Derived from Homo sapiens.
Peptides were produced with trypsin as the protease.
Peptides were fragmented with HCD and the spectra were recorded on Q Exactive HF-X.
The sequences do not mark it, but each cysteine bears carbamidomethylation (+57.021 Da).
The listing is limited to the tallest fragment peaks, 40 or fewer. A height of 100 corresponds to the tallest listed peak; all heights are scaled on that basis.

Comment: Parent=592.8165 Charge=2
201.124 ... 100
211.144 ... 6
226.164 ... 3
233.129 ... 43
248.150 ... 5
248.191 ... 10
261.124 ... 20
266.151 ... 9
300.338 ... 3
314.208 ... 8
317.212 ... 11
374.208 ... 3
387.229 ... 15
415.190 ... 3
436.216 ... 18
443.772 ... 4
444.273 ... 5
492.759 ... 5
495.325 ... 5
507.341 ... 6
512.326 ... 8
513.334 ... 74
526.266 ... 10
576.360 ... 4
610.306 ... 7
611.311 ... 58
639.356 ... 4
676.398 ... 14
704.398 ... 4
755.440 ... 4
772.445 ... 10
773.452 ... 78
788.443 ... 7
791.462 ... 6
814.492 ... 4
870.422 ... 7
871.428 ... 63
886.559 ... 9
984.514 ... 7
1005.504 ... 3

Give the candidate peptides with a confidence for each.
SILPYPVS[+79.9663]PK[+4.0251] (confidence 0.99)

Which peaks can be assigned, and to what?
201.124 = b(2), 773.452 = y(7)-H3PO4, 513.334 = y(5)-H3PO4, 871.428 = y(7), 611.311 = y(5), 233.129 = internal-PY-CO, 261.124 = internal-PY, 436.216 = y(7)++, 387.229 = y(7)-H3PO4++, 676.398 = y(6)-H3PO4, 317.212 = y(3)-H3PO4, 248.191 = y(2), 314.208 = b(3), 984.514 = y(8), 211.144 = internal-LP, 492.759 = y(8)++, 443.772 = y(8)-H3PO4++, 374.208 = internal-LPY, 415.190 = y(3)

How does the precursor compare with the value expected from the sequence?
m/z calculated: 592.8169. Resulting error: -0.6 ppm.